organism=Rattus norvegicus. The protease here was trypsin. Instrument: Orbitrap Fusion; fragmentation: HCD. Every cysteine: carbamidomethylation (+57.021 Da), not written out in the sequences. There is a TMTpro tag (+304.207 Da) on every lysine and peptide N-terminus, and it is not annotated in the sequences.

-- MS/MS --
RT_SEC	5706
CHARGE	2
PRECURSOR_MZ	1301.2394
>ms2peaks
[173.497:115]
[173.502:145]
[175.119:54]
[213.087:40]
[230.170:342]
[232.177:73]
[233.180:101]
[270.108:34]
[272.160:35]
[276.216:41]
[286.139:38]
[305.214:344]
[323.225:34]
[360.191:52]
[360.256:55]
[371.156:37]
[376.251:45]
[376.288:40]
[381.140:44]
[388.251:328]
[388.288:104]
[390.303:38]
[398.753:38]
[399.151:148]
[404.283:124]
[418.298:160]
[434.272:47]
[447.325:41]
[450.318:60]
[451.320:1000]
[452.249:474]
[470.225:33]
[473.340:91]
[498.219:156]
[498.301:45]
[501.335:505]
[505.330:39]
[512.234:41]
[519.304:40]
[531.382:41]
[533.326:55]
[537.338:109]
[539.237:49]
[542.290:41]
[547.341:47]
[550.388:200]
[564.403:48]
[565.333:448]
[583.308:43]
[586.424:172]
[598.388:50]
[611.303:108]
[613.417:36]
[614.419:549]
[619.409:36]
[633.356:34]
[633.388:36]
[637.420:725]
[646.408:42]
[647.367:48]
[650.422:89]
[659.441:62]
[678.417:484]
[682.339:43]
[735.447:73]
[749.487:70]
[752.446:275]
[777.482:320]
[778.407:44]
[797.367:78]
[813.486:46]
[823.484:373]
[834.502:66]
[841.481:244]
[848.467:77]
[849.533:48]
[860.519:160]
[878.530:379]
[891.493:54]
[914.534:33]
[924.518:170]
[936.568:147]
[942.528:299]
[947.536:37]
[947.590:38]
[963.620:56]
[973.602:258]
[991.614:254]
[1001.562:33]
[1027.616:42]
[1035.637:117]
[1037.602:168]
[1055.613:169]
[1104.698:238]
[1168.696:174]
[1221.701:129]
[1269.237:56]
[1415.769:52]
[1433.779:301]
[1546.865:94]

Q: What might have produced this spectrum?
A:
* M[Oxidation]LIYTILPDGEVIADSVK 99%

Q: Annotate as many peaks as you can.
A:
451.320 y1
550.388 y2
637.420 y3
752.446 y4
823.484 y5
936.568 y6
1035.637 y7
1221.701 y9
1433.779 y11
1546.865 y12
452.249 b1
565.333 b2
678.417 b3
841.481 b4
942.528 b5
1055.613 b6
1168.696 b7
619.409 y3-H2O
1415.769 y11-H2O
501.335 b2-CH4SO
614.419 b3-CH4SO
777.482 b4-CH4SO
878.530 b5-CH4SO
924.518 b5-H2O
991.614 b6-CH4SO
1037.602 b6-H2O
1104.698 b7-CH4SO
537.338 a2
650.422 a3
813.486 a4
914.534 a5
1027.616 a6
1269.237 p-CH4SO++
213.087 internal PD
270.108 internal PDG
286.139 internal GEV
399.151 internal PDGE
498.219 internal PDGEV
611.303 internal PDGEVI
305.214 intact tag

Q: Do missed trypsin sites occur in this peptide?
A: None.

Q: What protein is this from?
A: Alpha-1-inhibitor 3 (A1i3, P14046), residues 540 to 557; the same sequence is also encoded elsewhere (other genes: 4).